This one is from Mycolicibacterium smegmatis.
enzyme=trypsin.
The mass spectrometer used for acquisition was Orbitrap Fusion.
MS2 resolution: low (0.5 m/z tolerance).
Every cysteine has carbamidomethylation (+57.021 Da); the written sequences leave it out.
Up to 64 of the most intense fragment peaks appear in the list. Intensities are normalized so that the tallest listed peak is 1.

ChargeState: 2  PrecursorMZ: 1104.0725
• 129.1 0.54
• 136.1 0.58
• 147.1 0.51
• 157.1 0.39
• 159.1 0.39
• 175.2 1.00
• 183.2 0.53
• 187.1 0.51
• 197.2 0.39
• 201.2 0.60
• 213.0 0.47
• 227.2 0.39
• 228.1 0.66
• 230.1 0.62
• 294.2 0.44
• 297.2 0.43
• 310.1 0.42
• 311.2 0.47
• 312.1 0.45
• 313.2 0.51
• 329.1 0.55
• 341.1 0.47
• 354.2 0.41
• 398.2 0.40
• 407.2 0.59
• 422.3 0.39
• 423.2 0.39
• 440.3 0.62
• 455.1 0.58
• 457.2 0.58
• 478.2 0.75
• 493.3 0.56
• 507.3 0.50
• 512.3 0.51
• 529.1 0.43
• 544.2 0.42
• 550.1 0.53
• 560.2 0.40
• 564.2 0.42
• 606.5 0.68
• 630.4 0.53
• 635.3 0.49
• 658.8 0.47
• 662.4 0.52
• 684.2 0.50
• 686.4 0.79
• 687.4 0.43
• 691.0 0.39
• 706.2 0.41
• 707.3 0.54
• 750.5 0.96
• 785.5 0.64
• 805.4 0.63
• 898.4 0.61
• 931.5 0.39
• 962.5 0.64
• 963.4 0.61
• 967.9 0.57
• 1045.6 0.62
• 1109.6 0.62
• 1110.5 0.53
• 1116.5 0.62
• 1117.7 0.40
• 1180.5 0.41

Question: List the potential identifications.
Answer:
  LNTQQSLELAFLVAEM[Oxidation]LRD - high, 99%

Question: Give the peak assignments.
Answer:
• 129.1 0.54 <n/a>
• 136.1 0.58 <n/a>
• 147.1 0.51 <n/a>
• 157.1 0.39 <n/a>
• 159.1 0.39 <n/a>
• 175.2 1.00 <n/a>
• 183.2 0.53 <n/a>
• 187.1 0.51 <n/a>
• 197.2 0.39 <n/a>
• 201.2 0.60 <n/a>
• 213.0 0.47 <n/a>
• 227.2 0.39 <n/a>
• 228.1 0.66 <b2>
• 230.1 0.62 <n/a>
• 294.2 0.44 <n/a>
• 297.2 0.43 <n/a>
• 310.1 0.42 <n/a>
• 311.2 0.47 <n/a>
• 312.1 0.45 <n/a>
• 313.2 0.51 <n/a>
• 329.1 0.55 <b3>
• 341.1 0.47 <n/a>
• 354.2 0.41 <n/a>
• 398.2 0.40 <n/a>
• 407.2 0.59 <n/a>
• 422.3 0.39 <n/a>
• 423.2 0.39 <n/a>
• 440.3 0.62 <n/a>
• 455.1 0.58 <n/a>
• 457.2 0.58 <b4>
• 478.2 0.75 <n/a>
• 493.3 0.56 <n/a>
• 507.3 0.50 <n/a>
• 512.3 0.51 <n/a>
• 529.1 0.43 <n/a>
• 544.2 0.42 <n/a>
• 550.1 0.53 <y4>
• 560.2 0.40 <n/a>
• 564.2 0.42 <n/a>
• 606.5 0.68 <n/a>
• 630.4 0.53 <n/a>
• 635.3 0.49 <n/a>
• 658.8 0.47 <n/a>
• 662.4 0.52 <n/a>
• 684.2 0.50 <n/a>
• 686.4 0.79 <n/a>
• 687.4 0.43 <n/a>
• 691.0 0.39 <n/a>
• 706.2 0.41 <n/a>
• 707.3 0.54 <n/a>
• 750.5 0.96 <y6>
• 785.5 0.64 <b7>
• 805.4 0.63 <n/a>
• 898.4 0.61 <n/a>
• 931.5 0.39 <n/a>
• 962.5 0.64 <y8>
• 963.4 0.61 <n/a>
• 967.9 0.57 <n/a>
• 1045.6 0.62 <n/a>
• 1109.6 0.62 <y9>
• 1110.5 0.53 <y9 isotope>
• 1116.5 0.62 <n/a>
• 1117.7 0.40 <n/a>
• 1180.5 0.41 <y10>

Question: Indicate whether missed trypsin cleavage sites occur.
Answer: Cleavage was missed after R18, for a total of 1.